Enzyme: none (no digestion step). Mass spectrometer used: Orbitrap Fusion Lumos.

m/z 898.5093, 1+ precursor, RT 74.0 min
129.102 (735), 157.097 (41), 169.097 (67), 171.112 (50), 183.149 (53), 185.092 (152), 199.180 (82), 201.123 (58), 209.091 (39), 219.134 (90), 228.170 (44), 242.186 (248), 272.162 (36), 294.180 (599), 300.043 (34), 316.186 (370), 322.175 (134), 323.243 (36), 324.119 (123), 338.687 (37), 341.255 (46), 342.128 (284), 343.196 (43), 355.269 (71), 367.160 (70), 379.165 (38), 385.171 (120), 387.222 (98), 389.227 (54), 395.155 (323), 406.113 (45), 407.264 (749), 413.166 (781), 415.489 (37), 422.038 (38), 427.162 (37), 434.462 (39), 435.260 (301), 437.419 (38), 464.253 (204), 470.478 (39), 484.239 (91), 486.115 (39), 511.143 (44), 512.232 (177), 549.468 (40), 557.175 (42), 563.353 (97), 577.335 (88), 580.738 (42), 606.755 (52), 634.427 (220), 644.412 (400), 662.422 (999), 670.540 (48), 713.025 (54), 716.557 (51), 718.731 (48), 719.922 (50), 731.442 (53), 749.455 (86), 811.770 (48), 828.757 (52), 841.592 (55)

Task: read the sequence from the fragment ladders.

A precursor at m/z 898.5093 with charge 1+ means a neutral mass of 897.502 Da.

The b-ion series, read from the N-terminus, with a start of 1.007 (one proton):
b2 209.091: +208.084 = a gap that fits A + H (order open)
b3 322.175: +113.084 = L/I
b4 435.260: +113.085 = L/I
b5 563.353: +128.093 = K
b6 662.422: +99.069 = V
b7 749.455: +87.033 = S
From the last b ion to the whole peptide (MH+ - H2O): 131.04 = M

Reading, N- to C-terminus: (208.084 Da)LLKVSM (unresolved stretches are given as masses). Leu and Ile weigh the same, so both are written L.

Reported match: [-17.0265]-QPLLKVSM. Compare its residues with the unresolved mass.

[-17.0265]-QP weighs 208.085, for the gap of 208.084.
Total: 897.499 Da calculated, 897.502 Da from the precursor.

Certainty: 99%
Peak identities: 464.253 [y4]; 577.335 [y5]; 209.091 [b2]; 322.175 [b3]; 435.260 [b4]; 563.353 [b5]; 662.422 [b6]; 749.455 [b7]; 644.412 [b6-H2O]; 731.442 [b7-H2O]; 294.180 [a3]; 407.264 [a4]; 634.427 [a6]; 341.255 [LKV internal]; 355.269 [LLK internal]